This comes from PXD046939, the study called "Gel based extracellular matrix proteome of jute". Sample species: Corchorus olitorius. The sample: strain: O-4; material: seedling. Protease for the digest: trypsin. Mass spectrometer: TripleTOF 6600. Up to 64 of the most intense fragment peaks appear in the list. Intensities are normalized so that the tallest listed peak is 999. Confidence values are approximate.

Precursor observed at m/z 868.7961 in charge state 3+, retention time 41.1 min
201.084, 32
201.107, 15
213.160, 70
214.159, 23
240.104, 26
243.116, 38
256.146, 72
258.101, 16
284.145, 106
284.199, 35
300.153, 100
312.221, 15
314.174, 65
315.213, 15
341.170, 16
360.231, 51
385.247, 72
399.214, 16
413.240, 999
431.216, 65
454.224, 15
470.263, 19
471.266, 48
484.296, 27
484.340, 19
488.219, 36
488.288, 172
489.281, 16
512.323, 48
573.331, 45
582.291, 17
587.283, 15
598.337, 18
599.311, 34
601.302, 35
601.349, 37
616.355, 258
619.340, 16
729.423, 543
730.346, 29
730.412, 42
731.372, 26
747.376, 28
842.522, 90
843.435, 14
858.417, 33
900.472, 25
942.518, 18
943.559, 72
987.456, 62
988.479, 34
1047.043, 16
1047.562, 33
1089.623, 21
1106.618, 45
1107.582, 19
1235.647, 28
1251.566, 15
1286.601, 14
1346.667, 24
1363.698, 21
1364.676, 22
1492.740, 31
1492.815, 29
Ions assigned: y3 +NVK at 360.231 | y4 +Q at 488.288 | y5 +Q at 616.355 | y6 +L at 729.423 | y7 +L at 842.522 | y8 +T at 943.559 | y9 +Y at 1106.618 | y10 +E at 1235.647 | y11 +Q at 1363.698 | y12 +E at 1492.740 | y17^2+ at 1047.043 | b2 +VI at 213.160 | b3 +A at 284.199 | b4 +E at 413.240 | b5 +V at 512.323 | b8 +PWF at 942.518 | y4-NH3 at 471.266 | y5-NH3 at 599.311 | y5-NH3^2+ at 300.153 | y9-NH3 at 1089.623 | y11-NH3 at 1346.667 | a4 at 385.247 | int AE at 201.084 | int PW-CO at 256.146 | int PW at 284.145 | int IAE at 314.174 | int PWF at 431.216 | y17^2+ M+1 at 1047.562
Interpretation: VIAEVPWFGIEQEYTLLQQNVK
Confidence: 0.99
Molecular formula: C122H186N28O35 | Monoisotopic mass: 2603.3635 Da | Explained intensity: 78% | Cleavages seen: 15 of 21 | Protein match: Glutamine synthetase (COLO4_21622, A0A1R3IS79) | Position in protein: 177-198 | Precursor neutral mass: 2603.366 Da | Residues whose order the peaks leave open: V1-I2, P6-F8, G9-I10, N20-K22